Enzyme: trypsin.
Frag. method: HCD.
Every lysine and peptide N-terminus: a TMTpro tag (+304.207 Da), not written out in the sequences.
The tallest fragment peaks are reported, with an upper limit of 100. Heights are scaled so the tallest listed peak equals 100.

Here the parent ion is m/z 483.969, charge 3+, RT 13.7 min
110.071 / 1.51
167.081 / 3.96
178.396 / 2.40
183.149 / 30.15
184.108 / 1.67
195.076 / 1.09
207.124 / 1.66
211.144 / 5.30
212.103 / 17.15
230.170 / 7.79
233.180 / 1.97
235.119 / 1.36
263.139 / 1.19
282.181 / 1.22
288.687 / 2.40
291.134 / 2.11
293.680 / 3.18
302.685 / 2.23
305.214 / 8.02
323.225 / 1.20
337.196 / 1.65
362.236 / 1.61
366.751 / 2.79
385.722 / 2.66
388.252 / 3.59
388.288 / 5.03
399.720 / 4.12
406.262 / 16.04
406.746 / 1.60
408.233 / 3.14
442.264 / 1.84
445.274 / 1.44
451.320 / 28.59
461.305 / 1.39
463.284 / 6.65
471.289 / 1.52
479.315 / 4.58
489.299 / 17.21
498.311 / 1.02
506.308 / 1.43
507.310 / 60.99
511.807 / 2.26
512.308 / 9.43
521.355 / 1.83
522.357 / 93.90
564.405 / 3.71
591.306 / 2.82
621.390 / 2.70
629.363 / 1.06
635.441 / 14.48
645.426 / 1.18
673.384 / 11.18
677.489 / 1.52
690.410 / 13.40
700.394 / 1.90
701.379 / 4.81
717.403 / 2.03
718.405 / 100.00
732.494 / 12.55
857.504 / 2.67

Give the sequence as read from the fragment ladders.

Neutral precursor mass: 1448.885 Da, from m/z 483.969 at charge 3+.

For the y series, read from the C-terminus and start from water plus a proton (19.018):
y1 451.320: +432.302 = K(+304.21)
y2 522.357: +71.037 = A
y3 635.441: +113.084 = L/I
y4 732.494: +97.053 = P
MH+ - last y ion: 717.40 = a stretch of undetermined residues

The b series goes from the N-terminus, and its starting value is a proton (1.007):
b1 406.262: +405.255 = T with the terminal +304.21
b2 507.310: +101.048 = T
b4 718.405: +211.095 = possibly N + P (order not shown)

These steps get as far as TT(211.095 Da)PLAK, leaving the gaps open. Each L may be isoleucine.

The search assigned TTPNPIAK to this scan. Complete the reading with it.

PN weighs 211.096, for the gap of 211.095.
Calculated mass 1448.885 Da; observed 1448.885 Da.

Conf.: very high
Peak labels: y1 at 451.320 | y2 at 522.357 | y3 at 635.441 | y4 at 732.494 | y4 2+ at 366.751 | b1 at 406.262 | b2 at 507.310 | b4 at 718.405 | b2-H2O at 489.299 | b4-H2O at 700.394 | b4-NH3 at 701.379 | a2 at 479.315 | a4 at 690.410 | internal-PI-CO at 183.149 | internal-PN-CO at 184.108 | internal-PI at 211.144 | internal-PN at 212.103 | internal-PIA at 282.181 | whole tag at 305.214